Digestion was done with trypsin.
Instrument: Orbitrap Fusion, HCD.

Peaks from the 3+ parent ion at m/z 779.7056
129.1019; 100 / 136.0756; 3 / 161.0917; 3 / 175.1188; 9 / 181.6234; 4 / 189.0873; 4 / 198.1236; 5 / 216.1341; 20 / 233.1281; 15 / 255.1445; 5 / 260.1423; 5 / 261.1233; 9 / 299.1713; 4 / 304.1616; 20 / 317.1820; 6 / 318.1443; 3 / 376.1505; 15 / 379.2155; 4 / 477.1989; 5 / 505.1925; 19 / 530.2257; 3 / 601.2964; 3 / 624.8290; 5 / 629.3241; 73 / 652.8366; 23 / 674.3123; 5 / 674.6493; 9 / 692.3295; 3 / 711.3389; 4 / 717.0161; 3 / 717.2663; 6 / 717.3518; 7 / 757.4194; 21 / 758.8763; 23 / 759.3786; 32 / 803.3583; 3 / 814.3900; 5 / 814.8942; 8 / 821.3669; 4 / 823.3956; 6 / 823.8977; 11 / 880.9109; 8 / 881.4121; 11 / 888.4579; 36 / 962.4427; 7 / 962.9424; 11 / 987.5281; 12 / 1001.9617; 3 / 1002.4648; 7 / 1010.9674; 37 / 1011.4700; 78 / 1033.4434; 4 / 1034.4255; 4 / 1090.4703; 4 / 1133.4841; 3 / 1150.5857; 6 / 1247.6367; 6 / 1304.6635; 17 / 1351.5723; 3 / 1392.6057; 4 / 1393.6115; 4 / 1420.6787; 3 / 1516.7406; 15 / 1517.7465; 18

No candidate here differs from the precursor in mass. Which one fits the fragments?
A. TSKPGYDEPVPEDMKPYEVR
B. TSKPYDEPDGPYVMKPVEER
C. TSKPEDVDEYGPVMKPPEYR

Result: B, TSKPYDEPDGPYVMKPVEER. Matched b and y ions per candidate: 5 for A, 23 for B and 5 for C.

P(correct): 0.99
Explained peaks: 1011.4700 y17++ M+1; 629.3241 y5; 1010.9674 y17++; 888.4579 y7; 759.3786 y13++ M+1; 758.8763 y13++; 652.8366 y11++; 757.4194 y6; 304.1616 y2; 216.1341 internal SK; 505.1925 internal PYDE; 1517.7465 y13 M+1; 1304.6635 y11; 233.1281 internal PY-CO; 1516.7406 y13; 376.1505 internal PYD; 987.5281 y8; 881.4121 y15++ M+1; 962.9424 y16++ M+1; 823.8977 y14++ M+1; 175.1188 y1; 261.1233 internal PY; 880.9109 y15++; 814.8942 y14-H2O++ M+1; 717.3518 y18+++ M+1; 1002.4648 y17-NH3++; 962.4427 y16++; 317.1820 b3; 1247.6367 y10; 823.3956 y14++; 1150.5857 y9; 674.3123 b6-H2O; 814.3900 y14-H2O++; 260.1423 internal MK; 198.1236 internal SK-H2O; 1033.4434 b9; 1090.4703 b10; 821.3669 b7; 299.1713 b3-H2O; 189.0873 b2; 379.2155 y6++; 136.0756 immonium Y; 717.0161 y18+++; 318.1443 internal GPY; 161.0917 a2; 692.3295 b6; 1001.9617 y17-H2O++; 803.3583 b7-H2O; 530.2257 internal PDGPY